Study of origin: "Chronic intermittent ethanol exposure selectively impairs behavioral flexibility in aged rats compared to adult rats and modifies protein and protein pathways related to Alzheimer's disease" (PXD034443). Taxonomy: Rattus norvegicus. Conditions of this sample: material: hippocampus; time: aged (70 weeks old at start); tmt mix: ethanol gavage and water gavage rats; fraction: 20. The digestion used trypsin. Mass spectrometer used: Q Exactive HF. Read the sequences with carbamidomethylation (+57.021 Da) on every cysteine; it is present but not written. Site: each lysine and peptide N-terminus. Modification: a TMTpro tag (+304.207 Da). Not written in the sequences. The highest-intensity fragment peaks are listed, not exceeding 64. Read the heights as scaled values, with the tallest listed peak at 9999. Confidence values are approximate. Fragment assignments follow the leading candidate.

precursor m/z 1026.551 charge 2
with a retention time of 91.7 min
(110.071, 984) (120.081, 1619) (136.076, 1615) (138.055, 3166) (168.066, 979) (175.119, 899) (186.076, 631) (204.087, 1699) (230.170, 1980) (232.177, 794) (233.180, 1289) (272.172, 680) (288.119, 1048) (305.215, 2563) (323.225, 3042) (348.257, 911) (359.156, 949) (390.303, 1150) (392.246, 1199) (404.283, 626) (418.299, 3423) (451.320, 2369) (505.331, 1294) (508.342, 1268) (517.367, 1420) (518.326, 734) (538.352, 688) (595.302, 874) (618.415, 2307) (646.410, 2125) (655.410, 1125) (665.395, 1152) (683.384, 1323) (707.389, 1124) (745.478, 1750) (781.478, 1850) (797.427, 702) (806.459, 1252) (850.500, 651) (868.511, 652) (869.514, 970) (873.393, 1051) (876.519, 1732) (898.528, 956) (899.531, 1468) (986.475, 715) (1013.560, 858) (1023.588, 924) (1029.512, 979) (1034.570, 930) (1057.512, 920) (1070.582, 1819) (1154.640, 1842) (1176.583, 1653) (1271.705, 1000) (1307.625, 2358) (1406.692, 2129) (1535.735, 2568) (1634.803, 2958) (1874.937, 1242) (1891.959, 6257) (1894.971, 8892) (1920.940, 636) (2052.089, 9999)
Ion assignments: y1+ at 175.119, y2+ at 272.172, y6+ at 683.384, y7+ at 797.427, y9+ at 1029.512, y10+ at 1176.583, y11+ at 1307.625, y12+ at 1406.692, y13+ at 1535.735, y14+ at 1634.803, b1+ at 418.299, b2+ at 517.367, b3+ at 646.410, b4+ at 745.478, b5+ at 876.519, b6+ at 1023.588, a1+ at 390.303, a3+ at 618.415, precursor+ at 2052.089, immonium F at 120.081, tag ion at 305.215
Rank 1: LVEVMFMTNPSVQPR
Confidence in the match: very high
Close rivals: none close
Calculated monoisotopic mass: 2051.0868 Da | Share of listed intensity explained: 41% | Source protein: Ubiquitin conjugation factor E4 (Ube4b, A0A8I6GAW9) | Neutral mass: 2051.087 Da | Residues the ladder does not order: M7-T8, P10-Q13